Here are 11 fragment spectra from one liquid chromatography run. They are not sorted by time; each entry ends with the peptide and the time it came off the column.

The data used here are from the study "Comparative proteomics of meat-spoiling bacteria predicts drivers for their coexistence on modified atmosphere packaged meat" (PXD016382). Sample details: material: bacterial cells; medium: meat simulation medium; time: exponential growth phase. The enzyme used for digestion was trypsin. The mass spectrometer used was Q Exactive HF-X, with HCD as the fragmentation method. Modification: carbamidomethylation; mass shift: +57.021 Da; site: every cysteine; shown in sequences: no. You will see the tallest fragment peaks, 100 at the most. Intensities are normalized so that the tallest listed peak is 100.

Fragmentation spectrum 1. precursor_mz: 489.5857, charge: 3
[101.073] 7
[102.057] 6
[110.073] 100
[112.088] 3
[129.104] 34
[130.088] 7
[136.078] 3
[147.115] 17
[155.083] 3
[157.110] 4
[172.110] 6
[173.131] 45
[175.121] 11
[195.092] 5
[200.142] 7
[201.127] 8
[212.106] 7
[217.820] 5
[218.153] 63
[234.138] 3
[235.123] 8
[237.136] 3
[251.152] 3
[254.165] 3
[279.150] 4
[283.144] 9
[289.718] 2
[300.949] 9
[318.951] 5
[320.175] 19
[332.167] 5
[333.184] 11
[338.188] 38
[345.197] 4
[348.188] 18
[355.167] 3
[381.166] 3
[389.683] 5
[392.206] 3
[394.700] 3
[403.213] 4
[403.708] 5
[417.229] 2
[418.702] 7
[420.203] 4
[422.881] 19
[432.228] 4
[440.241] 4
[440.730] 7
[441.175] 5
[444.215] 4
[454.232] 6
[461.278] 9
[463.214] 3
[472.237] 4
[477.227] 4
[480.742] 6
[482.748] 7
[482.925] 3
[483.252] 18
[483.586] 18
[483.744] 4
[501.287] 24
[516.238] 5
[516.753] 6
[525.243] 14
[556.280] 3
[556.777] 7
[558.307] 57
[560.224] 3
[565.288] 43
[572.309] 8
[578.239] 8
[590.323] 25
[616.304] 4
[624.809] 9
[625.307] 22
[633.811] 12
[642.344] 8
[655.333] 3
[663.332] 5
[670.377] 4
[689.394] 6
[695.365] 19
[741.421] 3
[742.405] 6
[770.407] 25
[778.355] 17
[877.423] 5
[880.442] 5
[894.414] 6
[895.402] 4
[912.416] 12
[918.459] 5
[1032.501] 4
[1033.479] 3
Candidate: SIHPNNDVEKDAK, probability 99%
Annotated peaks: 102.057 -> E immonium, 110.073 -> H immonium, 129.104 -> y1-H2O, 130.088 -> y1-NH3, 147.115 -> y1, 173.131 -> a2, 200.142 -> y2-H2O, 201.127 -> b2, 212.106 -> int(PN), 218.153 -> y2, 235.123 -> int(HP), 251.152 -> int(IH), 320.175 -> b3-H2O, 332.167 -> b6^2, 333.184 -> y3, 338.188 -> b3, 345.197 -> y6^2, 381.166 -> b7-NH3^2, 389.683 -> b7^2, 417.229 -> b4-H2O, 422.881 -> y11^3, 444.215 -> int(EKDA), 461.278 -> y4, 463.214 -> int(HPNN), 483.586 -> precursor-H2O^3, 516.753 -> y9^2, 556.280 -> y10-H2O^2, 556.777 -> y10-NH3^2, 565.288 -> y10^2, 572.309 -> y5-H2O, 590.323 -> y5, 616.304 -> b11-H2O^2, 624.809 -> y11-H2O^2, 625.307 -> b11^2, 633.811 -> y11^2, 663.332 -> b6, 689.394 -> y6, 778.355 -> b7, 877.423 -> b8, 918.459 -> y8, 1032.501 -> y9
Looks chimeric with: RPYAPGQHGPTQR (3+, m/z 488.93): 175.121 -> y1, 254.165 -> b2, 501.287 -> y4, 558.307 -> y5, 642.344 -> b6, 695.365 -> y6, 770.407 -> b7
tR = 22.8 min

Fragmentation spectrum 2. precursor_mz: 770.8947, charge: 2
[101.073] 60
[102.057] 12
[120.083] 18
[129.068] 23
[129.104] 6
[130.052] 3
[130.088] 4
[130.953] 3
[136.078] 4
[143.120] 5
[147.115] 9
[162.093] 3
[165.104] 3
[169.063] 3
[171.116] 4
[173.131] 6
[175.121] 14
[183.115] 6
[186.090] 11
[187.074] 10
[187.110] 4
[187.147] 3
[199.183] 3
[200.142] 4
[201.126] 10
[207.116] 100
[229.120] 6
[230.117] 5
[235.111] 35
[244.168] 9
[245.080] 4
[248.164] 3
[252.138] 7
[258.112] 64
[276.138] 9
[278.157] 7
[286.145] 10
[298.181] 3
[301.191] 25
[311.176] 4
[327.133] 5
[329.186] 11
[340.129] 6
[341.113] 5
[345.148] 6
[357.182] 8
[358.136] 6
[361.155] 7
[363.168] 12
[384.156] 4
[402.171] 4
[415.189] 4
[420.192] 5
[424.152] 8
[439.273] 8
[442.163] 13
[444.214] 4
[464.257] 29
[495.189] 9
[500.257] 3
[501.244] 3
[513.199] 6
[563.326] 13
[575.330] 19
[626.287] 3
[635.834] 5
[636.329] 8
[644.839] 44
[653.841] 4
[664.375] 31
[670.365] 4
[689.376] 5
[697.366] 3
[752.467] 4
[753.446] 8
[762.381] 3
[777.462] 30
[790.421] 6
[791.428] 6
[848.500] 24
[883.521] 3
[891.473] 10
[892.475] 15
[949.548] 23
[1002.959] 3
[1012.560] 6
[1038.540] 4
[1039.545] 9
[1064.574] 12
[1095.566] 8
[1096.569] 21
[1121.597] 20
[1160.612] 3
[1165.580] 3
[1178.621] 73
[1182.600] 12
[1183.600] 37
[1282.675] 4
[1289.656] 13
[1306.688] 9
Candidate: SFQGGDTALTVYGPK, probability 99%
Annotated peaks: 101.073 -> Q immonium, 120.083 -> F immonium, 129.104 -> y1-H2O, 130.088 -> y1-NH3, 136.078 -> Y immonium, 147.115 -> y1, 173.131 -> int(TV-CO), 183.115 -> int(TV-H2O), 186.090 -> int(QG), 201.126 -> int(TV), 207.116 -> a2, 235.111 -> b2, 244.168 -> y2, 276.138 -> int(FQ), 301.191 -> y3, 345.148 -> int(GDTA), 363.168 -> b3, 420.192 -> b4, 464.257 -> y4, 563.326 -> y5, 644.839 -> y13-H2O^2, 653.841 -> y13^2, 664.375 -> y6, 762.381 -> precursor-NH3^2, 777.462 -> y7, 848.500 -> y8, 949.548 -> y9, 1064.574 -> y10, 1121.597 -> y11, 1160.612 -> y12-H2O, 1178.621 -> y12, 1289.656 -> y13-NH3, 1306.688 -> y13
tR = 45.5 min

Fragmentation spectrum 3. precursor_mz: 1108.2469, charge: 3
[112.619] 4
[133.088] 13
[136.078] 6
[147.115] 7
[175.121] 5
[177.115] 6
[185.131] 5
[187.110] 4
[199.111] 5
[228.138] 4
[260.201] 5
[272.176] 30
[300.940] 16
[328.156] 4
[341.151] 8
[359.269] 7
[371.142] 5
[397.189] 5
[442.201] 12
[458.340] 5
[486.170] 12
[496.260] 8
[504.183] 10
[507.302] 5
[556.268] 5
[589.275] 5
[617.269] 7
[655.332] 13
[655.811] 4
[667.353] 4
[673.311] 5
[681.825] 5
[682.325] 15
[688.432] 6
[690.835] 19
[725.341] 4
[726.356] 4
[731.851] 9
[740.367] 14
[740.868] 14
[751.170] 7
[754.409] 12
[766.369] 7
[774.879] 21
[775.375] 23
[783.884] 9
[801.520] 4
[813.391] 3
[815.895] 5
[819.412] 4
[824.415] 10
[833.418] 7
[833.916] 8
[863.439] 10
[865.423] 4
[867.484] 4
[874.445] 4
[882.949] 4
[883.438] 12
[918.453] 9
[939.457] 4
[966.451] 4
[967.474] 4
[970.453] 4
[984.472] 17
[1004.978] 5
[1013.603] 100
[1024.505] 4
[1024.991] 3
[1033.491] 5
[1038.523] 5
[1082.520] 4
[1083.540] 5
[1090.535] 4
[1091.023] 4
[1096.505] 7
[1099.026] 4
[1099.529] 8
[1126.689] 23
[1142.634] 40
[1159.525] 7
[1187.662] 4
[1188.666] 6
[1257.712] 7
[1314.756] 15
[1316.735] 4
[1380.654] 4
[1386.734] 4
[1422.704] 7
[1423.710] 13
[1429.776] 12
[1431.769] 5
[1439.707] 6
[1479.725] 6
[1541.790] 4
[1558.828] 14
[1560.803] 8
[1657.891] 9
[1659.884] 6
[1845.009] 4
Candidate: TPENPKSETPNNAVSVVEDGMIPDITEVVIK, probability 99%
Annotated peaks: 147.115 -> y1, 187.110 -> int(VS), 199.111 -> b2, 260.201 -> y2, 328.156 -> b3, 341.151 -> int(PEN), 359.269 -> y3, 397.189 -> int(PNNA), 442.201 -> b4, 458.340 -> y4, 496.260 -> int(PNNAV), 507.302 -> y9^2, 556.268 -> int(PDITE), 667.353 -> b6, 681.825 -> b13-H2O^2, 682.325 -> b13-NH3^2, 688.432 -> y6, 690.835 -> b13^2, 731.851 -> b14-NH3^2, 740.367 -> b14^2, 740.868 -> b14^2 M+1, 774.879 -> b15-H2O^2, 775.375 -> b15-NH3^2, 783.884 -> b15^2, 801.520 -> y7, 824.415 -> b16-H2O^2, 833.418 -> b16^2, 833.916 -> b16^2 M+1, 865.423 -> b8-H2O, 874.445 -> b17-NH3^2, 882.949 -> b17^2, 883.438 -> b8, 984.472 -> b9, 1004.978 -> b19^2, 1013.603 -> y9, 1024.505 -> b20-H2O^2, 1024.991 -> b20-NH3^2, 1033.491 -> b20^2, 1099.026 -> b21^2, 1099.529 -> b21^2 M+1, 1126.689 -> y10, 1257.712 -> y11, 1314.756 -> y12, 1380.654 -> b13, 1429.776 -> y13, 1479.725 -> b14, 1541.790 -> y14-NH3, 1558.828 -> y14, 1657.891 -> y15
tR = 61.7 min

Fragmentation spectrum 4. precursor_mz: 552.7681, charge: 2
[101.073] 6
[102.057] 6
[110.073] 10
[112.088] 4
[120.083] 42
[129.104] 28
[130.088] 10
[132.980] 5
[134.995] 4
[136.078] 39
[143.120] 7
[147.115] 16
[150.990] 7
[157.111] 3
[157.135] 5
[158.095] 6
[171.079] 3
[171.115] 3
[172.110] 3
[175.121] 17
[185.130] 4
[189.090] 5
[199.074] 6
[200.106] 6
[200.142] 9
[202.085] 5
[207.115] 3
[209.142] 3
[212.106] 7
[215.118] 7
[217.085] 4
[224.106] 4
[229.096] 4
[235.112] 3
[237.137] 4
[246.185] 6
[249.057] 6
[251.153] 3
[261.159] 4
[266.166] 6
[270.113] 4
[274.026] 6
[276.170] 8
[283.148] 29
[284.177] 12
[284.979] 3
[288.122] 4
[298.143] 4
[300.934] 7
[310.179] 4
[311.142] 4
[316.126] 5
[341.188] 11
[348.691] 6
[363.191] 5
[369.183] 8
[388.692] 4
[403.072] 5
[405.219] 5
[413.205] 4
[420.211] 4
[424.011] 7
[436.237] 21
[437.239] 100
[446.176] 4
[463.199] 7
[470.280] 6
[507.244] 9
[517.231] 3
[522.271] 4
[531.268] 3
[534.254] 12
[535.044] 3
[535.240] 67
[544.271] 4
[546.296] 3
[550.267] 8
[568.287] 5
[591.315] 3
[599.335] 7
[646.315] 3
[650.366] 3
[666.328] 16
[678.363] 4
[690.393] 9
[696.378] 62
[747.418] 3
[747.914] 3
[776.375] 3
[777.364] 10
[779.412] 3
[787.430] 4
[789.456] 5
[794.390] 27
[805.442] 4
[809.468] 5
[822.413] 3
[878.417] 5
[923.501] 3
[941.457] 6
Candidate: YFQNFETR, probability 95%
Annotated peaks: 101.073 -> Q immonium, 102.057 -> E immonium, 112.088 -> R-NH3 immonium, 120.083 -> F immonium, 136.078 -> Y immonium, 157.111 -> y1-H2O, 158.095 -> y1-NH3, 175.121 -> y1, 276.170 -> y2, 283.148 -> a2, 311.142 -> b2, 388.692 -> y6-H2O^2, 405.219 -> y3, 535.240 -> b4-H2O, 666.328 -> y5, 776.375 -> y6-H2O, 777.364 -> y6-NH3, 794.390 -> y6, 941.457 -> y7
tR = 39.9 min

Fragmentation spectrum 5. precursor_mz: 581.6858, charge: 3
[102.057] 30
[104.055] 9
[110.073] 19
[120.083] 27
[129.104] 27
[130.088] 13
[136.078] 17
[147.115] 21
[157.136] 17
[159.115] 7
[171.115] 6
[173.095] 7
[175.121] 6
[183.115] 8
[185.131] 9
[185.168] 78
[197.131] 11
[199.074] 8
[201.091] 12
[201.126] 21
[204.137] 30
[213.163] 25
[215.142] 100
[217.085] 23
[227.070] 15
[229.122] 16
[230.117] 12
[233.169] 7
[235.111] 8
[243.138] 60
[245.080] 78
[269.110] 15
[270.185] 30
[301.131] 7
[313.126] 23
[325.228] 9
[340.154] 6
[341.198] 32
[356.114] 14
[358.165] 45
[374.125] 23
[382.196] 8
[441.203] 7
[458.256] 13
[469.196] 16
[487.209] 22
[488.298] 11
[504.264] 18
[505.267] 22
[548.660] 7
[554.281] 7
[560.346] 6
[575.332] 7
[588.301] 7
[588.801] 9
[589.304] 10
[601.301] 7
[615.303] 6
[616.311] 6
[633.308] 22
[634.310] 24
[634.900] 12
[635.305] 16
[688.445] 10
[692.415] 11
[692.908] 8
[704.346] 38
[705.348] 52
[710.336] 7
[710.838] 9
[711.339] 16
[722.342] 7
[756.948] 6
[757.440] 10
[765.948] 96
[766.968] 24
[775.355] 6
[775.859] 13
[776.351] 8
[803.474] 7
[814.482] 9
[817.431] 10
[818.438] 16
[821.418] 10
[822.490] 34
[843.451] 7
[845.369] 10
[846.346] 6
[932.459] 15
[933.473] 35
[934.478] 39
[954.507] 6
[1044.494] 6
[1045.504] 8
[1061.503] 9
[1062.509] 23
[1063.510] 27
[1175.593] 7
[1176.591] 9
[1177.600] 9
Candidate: VLFDRPVIDKLNSVK, probability 99%
Annotated peaks: 120.083 -> F immonium, 129.104 -> y1-H2O, 130.088 -> y1-NH3, 147.115 -> y1, 185.168 -> a2, 213.163 -> b2, 548.660 -> y14^3, 560.346 -> y5, 634.900 -> y11^2, 688.445 -> y6, 692.415 -> y12^2, 756.948 -> y13-H2O^2, 757.440 -> y13-NH3^2, 765.948 -> y13^2, 803.474 -> y7, 822.490 -> y14^2
tR = 46.6 min

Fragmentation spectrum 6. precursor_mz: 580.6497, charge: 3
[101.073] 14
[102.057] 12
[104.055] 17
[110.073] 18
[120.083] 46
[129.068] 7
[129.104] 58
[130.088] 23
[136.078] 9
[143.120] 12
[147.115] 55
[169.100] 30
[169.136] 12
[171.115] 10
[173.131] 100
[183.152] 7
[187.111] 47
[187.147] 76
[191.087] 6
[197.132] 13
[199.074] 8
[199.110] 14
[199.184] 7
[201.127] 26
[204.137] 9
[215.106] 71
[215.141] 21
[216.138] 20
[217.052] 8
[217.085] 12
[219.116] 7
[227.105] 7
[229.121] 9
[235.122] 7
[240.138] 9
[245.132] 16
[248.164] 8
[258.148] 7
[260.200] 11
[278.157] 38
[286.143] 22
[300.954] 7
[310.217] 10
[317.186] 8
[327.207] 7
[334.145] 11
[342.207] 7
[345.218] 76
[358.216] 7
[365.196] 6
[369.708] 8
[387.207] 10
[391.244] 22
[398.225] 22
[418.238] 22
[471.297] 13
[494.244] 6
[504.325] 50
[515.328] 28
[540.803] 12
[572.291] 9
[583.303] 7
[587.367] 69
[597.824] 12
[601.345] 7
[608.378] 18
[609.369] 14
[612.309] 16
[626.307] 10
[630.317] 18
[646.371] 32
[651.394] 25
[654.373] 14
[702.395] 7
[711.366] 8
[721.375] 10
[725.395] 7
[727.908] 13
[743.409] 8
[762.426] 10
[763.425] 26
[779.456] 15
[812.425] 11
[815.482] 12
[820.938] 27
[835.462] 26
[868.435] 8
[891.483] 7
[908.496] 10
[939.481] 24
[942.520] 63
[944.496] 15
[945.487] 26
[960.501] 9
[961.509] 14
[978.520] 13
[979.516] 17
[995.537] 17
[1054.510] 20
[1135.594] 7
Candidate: VDAFLNHQIDPVLMK, probability 99%
Annotated peaks: 101.073 -> Q immonium, 104.055 -> M immonium, 110.073 -> H immonium, 120.083 -> F immonium, 129.104 -> y1-H2O, 130.088 -> y1-NH3, 147.115 -> y1, 187.111 -> a2, 215.106 -> b2, 258.148 -> a3, 278.157 -> y2, 286.143 -> b3, 310.217 -> int(PVL), 334.145 -> int(DAF), 365.196 -> int(LNH), 391.244 -> y3, 494.244 -> int(HQID), 540.803 -> y9^2, 587.367 -> y5, 597.824 -> y10^2, 654.373 -> y11^2, 702.395 -> y6, 727.908 -> y12^2, 763.425 -> y13^2, 812.425 -> y14-NH3^2, 815.482 -> y7, 820.938 -> y14^2
Looks chimeric with: SKTPSELSEQFPFIK (3+, m/z 579.98): 216.138 -> b2, 260.200 -> y2, 317.186 -> b3, 504.325 -> y4, 630.317 -> b6, 651.394 -> y5, 743.409 -> b7, 779.456 -> y6, 908.496 -> y7, 995.537 -> y8
tR = 52.2 min

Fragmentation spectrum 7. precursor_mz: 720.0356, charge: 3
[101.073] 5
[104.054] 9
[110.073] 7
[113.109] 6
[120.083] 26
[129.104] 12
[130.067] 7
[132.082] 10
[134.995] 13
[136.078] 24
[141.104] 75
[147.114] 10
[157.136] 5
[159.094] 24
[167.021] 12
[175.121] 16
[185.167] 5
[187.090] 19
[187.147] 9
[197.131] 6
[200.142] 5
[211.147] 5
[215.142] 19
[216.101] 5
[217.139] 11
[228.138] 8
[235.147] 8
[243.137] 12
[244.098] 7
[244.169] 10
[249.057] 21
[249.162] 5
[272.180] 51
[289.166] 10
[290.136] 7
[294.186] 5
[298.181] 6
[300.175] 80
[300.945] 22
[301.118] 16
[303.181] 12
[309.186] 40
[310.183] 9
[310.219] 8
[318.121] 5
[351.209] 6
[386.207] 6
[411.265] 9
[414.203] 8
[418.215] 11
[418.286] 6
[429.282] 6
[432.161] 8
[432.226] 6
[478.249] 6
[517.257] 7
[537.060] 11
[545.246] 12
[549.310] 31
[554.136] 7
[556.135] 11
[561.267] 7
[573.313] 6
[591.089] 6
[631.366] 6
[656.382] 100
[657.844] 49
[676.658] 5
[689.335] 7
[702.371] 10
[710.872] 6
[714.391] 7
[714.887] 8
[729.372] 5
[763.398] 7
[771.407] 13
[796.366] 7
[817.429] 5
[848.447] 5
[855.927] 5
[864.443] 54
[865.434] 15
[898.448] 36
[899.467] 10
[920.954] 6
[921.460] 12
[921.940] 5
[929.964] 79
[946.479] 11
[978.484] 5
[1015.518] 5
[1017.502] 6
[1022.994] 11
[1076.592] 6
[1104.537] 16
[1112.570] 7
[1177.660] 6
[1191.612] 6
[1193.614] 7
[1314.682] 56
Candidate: IWMGENLPISAEKQEEQR, probability 99%
Annotated peaks: 101.073 -> Q immonium, 104.054 -> M immonium, 159.094 -> W immonium, 175.121 -> y1, 272.180 -> a2, 298.181 -> int(PIS), 300.175 -> b2, 301.118 -> int(GEN), 303.181 -> y2, 386.207 -> int(EKQ), 411.265 -> int(LPIS), 414.203 -> int(GENL), 432.161 -> int(MGEN), 432.226 -> y3, 561.267 -> y4, 657.844 -> y11^2, 689.335 -> y5, 714.391 -> y12^2, 714.887 -> y12^2 M+1, 771.407 -> y13^2, 817.429 -> y6, 855.927 -> y15-NH3^2, 864.443 -> y15^2, 920.954 -> y16-H2O^2, 921.460 -> y16-NH3^2, 929.964 -> y16^2, 946.479 -> y7, 1017.502 -> y8, 1022.994 -> y17^2, 1104.537 -> y9, 1314.682 -> y11
tR = 48.0 min

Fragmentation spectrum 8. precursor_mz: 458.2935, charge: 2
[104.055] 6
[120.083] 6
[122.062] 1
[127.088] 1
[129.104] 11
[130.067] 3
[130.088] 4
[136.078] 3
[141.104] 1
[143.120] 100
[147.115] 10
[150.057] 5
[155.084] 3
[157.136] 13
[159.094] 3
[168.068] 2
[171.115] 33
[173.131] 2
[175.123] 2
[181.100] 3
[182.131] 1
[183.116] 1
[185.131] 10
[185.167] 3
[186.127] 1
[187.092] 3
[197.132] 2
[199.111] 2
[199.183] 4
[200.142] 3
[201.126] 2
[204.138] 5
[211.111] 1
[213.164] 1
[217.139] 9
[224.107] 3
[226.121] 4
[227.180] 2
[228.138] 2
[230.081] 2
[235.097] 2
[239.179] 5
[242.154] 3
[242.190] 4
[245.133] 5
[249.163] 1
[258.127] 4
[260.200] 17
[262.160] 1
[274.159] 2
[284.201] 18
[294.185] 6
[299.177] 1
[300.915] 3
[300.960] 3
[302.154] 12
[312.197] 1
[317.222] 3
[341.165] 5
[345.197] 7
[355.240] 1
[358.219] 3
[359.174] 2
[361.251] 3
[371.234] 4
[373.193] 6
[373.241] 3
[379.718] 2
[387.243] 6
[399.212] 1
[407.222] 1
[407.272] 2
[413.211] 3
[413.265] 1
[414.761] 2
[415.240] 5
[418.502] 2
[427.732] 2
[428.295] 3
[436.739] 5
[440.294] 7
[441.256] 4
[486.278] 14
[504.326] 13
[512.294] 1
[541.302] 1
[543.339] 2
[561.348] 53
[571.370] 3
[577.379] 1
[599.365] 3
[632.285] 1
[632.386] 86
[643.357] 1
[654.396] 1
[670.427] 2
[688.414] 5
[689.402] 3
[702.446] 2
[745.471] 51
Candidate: GIIAGPFLK, probability 99%
Annotated peaks: 120.083 -> F immonium, 127.088 -> int(GP-CO), 129.104 -> y1-H2O, 130.088 -> y1-NH3, 143.120 -> a2, 147.115 -> y1, 155.084 -> int(GP), 157.136 -> int(IA-CO), 171.115 -> b2, 185.131 -> int(IA), 199.183 -> int(II-CO), 217.139 -> int(PF-CO), 226.121 -> int(AGP), 227.180 -> int(II), 242.154 -> int(IAG), 242.190 -> y2-H2O, 245.133 -> int(PF), 260.200 -> y2, 284.201 -> b3, 302.154 -> int(GPF), 355.240 -> b4, 358.219 -> int(PFL), 373.193 -> int(AGPF), 373.241 -> y7^2, 407.272 -> y3, 415.240 -> int(GPFL), 504.326 -> y4, 561.348 -> y5, 632.386 -> y6, 745.471 -> y7
tR = 52.6 min

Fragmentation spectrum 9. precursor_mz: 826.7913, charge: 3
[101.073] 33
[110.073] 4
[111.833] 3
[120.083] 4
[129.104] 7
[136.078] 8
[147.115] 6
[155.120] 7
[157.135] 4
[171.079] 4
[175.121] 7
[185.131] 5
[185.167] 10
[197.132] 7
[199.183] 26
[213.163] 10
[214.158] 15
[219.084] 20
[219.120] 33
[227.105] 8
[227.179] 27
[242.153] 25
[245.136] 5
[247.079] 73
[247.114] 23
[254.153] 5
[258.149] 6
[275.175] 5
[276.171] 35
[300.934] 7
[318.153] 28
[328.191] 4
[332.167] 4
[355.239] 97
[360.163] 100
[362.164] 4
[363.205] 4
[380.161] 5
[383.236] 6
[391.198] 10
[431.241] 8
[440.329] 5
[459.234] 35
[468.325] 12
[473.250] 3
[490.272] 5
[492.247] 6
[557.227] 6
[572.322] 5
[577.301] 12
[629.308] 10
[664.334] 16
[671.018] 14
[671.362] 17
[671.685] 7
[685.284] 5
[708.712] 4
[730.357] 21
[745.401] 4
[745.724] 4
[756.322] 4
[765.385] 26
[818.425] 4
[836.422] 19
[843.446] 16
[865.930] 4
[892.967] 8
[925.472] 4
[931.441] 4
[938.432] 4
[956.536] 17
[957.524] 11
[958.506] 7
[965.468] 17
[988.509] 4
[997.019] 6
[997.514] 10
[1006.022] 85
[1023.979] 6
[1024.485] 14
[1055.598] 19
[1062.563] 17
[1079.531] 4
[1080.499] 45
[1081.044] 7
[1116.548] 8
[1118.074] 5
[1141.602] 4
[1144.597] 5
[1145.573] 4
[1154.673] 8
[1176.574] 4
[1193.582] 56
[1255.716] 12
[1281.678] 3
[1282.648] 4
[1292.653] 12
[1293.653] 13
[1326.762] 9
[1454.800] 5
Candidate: ILQLPESNEQATVVIITHETSR, probability 99%
Annotated peaks: 101.073 -> Q immonium, 110.073 -> H immonium, 175.121 -> y1, 199.183 -> a2, 227.179 -> b2, 355.239 -> b3, 363.205 -> y3, 440.329 -> a4, 468.325 -> b4, 492.247 -> y4, 557.227 -> int(PESNE), 629.308 -> y5, 685.284 -> int(PESNEQ), 708.712 -> y19^3, 730.357 -> y6, 843.446 -> y7, 892.967 -> y16^2, 956.536 -> y8, 997.019 -> y18-H2O^2, 997.514 -> y18-NH3^2, 1006.022 -> y18^2, 1055.598 -> y9, 1062.563 -> y19^2, 1118.074 -> y20-NH3^2, 1154.673 -> y10, 1255.716 -> y11, 1326.762 -> y12
Looks chimeric with: DMLVLDEATSSVDTR (2+, m/z 826.41): 247.079 -> b2, 276.171 -> y2, 360.163 -> b3, 391.198 -> y3, 459.234 -> b4, 490.272 -> y4, 572.322 -> b5, 577.301 -> y5, 664.334 -> y6, 765.385 -> y7, 836.422 -> y8, 965.468 -> y9, 1080.499 -> y10, 1193.582 -> y11, 1292.653 -> y12
tR = 53.7 min

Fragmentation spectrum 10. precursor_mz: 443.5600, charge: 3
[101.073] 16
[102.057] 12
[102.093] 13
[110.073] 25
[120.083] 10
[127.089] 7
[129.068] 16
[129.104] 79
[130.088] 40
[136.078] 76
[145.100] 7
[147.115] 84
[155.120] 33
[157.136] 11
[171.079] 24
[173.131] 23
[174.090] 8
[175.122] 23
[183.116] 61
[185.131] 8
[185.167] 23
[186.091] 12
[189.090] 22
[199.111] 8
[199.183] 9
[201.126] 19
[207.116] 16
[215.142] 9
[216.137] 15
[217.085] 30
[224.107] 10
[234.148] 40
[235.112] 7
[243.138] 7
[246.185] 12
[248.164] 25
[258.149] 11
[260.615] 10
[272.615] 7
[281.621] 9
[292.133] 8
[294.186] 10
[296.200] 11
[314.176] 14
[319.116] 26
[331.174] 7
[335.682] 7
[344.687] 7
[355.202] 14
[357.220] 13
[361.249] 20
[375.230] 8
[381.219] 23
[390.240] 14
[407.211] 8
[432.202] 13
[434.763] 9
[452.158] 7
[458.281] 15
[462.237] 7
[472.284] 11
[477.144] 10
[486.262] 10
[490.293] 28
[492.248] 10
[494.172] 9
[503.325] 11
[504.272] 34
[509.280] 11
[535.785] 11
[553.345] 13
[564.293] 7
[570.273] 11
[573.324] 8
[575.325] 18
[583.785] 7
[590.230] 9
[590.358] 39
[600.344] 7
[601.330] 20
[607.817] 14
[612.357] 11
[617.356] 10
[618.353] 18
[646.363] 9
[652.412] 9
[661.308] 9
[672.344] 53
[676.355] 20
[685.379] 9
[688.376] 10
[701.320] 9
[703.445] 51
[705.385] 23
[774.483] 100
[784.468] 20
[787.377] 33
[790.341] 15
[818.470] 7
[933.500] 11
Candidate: NSGHDISQELTK, probability 99%
Annotated peaks: 101.073 -> Q immonium, 102.057 -> E immonium, 110.073 -> H immonium, 129.104 -> y1-H2O, 130.088 -> y1-NH3, 147.115 -> y1, 174.090 -> a2, 248.164 -> y2, 344.687 -> y6-NH3^2, 361.249 -> y3, 472.284 -> y4-H2O, 490.293 -> y4, 494.172 -> b5-NH3, 535.785 -> y9^2, 564.293 -> y10^2, 600.344 -> y5-H2O, 601.330 -> y5-NH3, 607.817 -> y11^2, 618.353 -> y5, 705.385 -> y6, 818.470 -> y7, 933.500 -> y8
tR = 31.3 min

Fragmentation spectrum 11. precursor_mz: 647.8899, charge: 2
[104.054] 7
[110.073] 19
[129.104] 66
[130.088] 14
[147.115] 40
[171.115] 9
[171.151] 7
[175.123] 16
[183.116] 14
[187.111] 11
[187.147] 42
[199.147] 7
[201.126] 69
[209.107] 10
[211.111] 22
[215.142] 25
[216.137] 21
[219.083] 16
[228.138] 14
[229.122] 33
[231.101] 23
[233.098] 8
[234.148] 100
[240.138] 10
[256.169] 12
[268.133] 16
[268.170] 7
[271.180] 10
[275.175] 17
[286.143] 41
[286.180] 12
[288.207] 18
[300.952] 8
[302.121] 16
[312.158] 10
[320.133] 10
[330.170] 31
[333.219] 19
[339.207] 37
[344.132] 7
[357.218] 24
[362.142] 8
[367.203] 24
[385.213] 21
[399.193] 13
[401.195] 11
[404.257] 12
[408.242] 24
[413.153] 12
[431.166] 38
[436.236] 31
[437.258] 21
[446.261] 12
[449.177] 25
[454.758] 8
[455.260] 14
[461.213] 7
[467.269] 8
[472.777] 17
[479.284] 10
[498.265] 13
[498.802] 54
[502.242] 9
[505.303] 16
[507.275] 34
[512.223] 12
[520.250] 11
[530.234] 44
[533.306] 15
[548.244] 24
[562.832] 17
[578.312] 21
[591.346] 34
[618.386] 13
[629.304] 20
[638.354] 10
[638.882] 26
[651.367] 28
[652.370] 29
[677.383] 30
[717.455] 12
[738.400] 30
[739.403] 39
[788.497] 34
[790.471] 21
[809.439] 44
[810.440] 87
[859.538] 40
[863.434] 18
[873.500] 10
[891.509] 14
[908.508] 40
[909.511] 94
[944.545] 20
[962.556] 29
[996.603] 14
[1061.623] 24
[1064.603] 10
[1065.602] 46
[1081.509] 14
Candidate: LGGAHAAVITAVSK, probability 99%
Annotated peaks: 110.073 -> H immonium, 129.104 -> y1-H2O, 130.088 -> y1-NH3, 147.115 -> y1, 171.115 -> b2, 216.137 -> y2-H2O, 228.138 -> b3, 234.148 -> y2, 268.170 -> int(ITA-H2O), 286.180 -> int(ITA), 333.219 -> y3, 404.257 -> y4, 408.242 -> a5, 436.236 -> b5, 437.258 -> b10-H2O^2, 446.261 -> b10^2, 472.777 -> b11-H2O^2, 498.802 -> y10^2, 505.303 -> y5, 507.275 -> b6, 562.832 -> y12^2, 578.312 -> b7, 591.346 -> y13^2, 618.386 -> y6, 638.882 -> precursor-H2O^2, 677.383 -> b8, 717.455 -> y7, 788.497 -> y8, 790.471 -> b9, 859.538 -> y9, 873.500 -> b10-H2O, 891.509 -> b10, 944.545 -> b11-H2O, 962.556 -> b11, 996.603 -> y10, 1061.623 -> b12
tR = 35.1 min